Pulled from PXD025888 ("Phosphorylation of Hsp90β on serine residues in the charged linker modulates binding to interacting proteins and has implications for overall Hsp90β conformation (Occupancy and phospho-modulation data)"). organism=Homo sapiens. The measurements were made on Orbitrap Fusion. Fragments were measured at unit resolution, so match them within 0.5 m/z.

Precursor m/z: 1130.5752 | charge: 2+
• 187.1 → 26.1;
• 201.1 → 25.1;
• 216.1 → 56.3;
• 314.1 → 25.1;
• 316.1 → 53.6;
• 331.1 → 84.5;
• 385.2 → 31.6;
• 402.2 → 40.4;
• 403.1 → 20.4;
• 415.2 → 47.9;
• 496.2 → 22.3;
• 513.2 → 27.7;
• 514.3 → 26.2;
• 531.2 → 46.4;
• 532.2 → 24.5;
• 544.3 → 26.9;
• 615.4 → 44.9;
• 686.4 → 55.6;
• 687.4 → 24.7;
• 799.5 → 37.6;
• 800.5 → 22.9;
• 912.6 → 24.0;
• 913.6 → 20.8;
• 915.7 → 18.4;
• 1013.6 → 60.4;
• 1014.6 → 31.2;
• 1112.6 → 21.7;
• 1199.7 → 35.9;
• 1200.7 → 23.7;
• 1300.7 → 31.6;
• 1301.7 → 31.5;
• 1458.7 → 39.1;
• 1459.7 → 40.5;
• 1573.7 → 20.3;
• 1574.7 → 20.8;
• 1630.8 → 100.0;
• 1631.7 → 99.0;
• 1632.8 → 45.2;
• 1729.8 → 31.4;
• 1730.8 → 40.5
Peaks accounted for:
216.1 b2
314.1 b3-NH3
331.1 b3
385.2 b4-NH3
402.2 b4
415.2 y3
513.2 b5-H2O
531.2 b5
544.3 y4
615.4 y5
686.4 y6
799.5 y7
800.5 y7 isotope
912.6 y8
1013.6 y9
1014.6 y9 isotope
1112.6 y10
1199.7 y11
1200.7 y11 isotope
1300.7 y12
1301.7 y12 isotope
1458.7 y14
1459.7 y14 isotope
1573.7 y15
1630.8 y16
1631.7 y16 isotope
1729.8 y17
1730.8 y17 isotope
Best hit: SQDAEVGDGTTSVTLLAAEFLK[Label:13C(6)15N(2)]
Estimated confidence: 0.99
Could also be: nothing close
Formula: C91[13C]6H158N22[15N]2O37 | Theoretical neutral mass: 2259.1362 Da | Precursor error: -0.1 ppm | Explained intensity: 78% | Source protein: T-complex protein 1 subunit eta (CCT7, Q99832) | Residues: 85-106 | Stretches of unproven order: S1-Q2, G9-T10, F20-K22